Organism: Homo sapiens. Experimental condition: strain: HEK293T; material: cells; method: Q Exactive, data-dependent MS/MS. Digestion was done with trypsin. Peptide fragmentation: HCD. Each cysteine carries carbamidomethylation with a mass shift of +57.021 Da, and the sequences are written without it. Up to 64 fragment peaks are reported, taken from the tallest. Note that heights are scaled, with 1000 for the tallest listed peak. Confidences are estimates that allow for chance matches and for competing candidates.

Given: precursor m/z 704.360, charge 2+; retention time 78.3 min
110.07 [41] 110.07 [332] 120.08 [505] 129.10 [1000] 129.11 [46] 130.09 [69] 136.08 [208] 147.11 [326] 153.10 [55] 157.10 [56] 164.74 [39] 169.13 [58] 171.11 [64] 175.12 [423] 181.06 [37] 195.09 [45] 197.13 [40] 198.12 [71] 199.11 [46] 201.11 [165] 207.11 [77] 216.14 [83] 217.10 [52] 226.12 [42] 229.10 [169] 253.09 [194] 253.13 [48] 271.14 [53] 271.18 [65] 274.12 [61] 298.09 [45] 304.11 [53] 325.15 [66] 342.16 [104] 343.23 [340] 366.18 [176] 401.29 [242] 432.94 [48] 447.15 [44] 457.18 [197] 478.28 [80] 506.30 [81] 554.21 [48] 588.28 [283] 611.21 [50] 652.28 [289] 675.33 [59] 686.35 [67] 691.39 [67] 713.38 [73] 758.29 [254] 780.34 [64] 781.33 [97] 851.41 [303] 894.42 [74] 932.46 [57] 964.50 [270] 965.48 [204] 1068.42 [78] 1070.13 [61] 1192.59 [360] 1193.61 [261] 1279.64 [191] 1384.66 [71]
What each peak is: 147.11 y1 +K | 343.23 y3 +PV | 506.30 y4 +Y | 691.39 y6 +GQ | 851.41 y7 +C | 964.50 y8 +L | 1192.59 y10 +PM | 1279.64 y11 +S | 216.14 b2 +KS | 129.10 y1-H2O | 130.09 y1-NH3 | 588.28 y10-NH3^2 | 198.12 b2-H2O | 199.11 b2-NH3 | 136.08 imm. Y
Plausible peptides:
1. KSPMLCGQYPVK: 0.99
Chemical formula: C62H102N16O17S2 | Monoisotopic mass: 1406.7050 Da | Matched intensity: 40% | Bonds covered: 8 of 11 | Protein match: Nuclear factor of activated T-cells 5 (NFAT5, O94916) | Stretches of unproven order: P3-M4, G7-Q8, P10-V11